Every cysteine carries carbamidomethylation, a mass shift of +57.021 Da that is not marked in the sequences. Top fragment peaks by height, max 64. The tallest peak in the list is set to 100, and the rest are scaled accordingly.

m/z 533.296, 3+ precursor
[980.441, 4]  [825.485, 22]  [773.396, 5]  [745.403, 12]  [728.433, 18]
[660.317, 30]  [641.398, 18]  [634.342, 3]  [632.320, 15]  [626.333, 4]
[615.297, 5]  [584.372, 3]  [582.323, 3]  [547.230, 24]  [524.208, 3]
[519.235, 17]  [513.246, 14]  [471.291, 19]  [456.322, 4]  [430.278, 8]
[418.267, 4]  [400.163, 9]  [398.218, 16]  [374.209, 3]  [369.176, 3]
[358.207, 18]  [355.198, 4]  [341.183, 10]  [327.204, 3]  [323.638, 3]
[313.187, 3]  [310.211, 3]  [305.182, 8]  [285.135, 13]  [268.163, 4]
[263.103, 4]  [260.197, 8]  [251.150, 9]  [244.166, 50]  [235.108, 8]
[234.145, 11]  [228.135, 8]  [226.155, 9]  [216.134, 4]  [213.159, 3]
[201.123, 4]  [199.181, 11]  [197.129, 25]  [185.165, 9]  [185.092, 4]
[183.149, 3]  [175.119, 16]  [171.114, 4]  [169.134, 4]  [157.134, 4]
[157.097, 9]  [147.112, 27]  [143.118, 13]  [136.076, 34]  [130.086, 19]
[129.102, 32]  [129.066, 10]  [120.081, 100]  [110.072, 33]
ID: FDFHLLPSGIINPK, high, 99%
Theoretical neutral mass: 1596.8664 Da
Cleavages seen: 11 of 13
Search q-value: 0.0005
Peak identities:
147.112 y1
244.166 y2
358.207 y3
471.291 y4
584.372 y5
641.398 y6
728.433 y7
825.485 y8
263.103 b2
547.230 b4
660.317 b5
773.396 b6
129.102 y1-H2O
130.086 y1-NH3
226.155 y2-H2O
341.183 y3-NH3
235.108 a2
519.235 a4
632.320 a5
745.403 a6
143.118 internal GI-CO
157.097 internal PS-CO
171.114 internal GI
185.092 internal PS
228.135 internal IN
251.150 internal HL
285.135 internal FH
355.198 internal LPSG
398.218 internal FHL
400.163 internal DFH
513.246 internal DFHL
582.323 internal PSGIIN
110.072 imm. H
120.081 imm. F

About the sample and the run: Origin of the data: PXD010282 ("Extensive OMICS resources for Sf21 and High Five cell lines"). The study's record names Spodoptera frugiperda and Trichoplusia ni. Conditions of this sample: strain: Sf21; material: cells; extract: tryptic peptides, high pH reversed-phase prefractionated; method: MaxQuant Andromeda peak list, HCD FTMS. Proteins were subjected to digestion with trypsin. Fragments with a clear isotope pattern were recalculated as singly charged ions.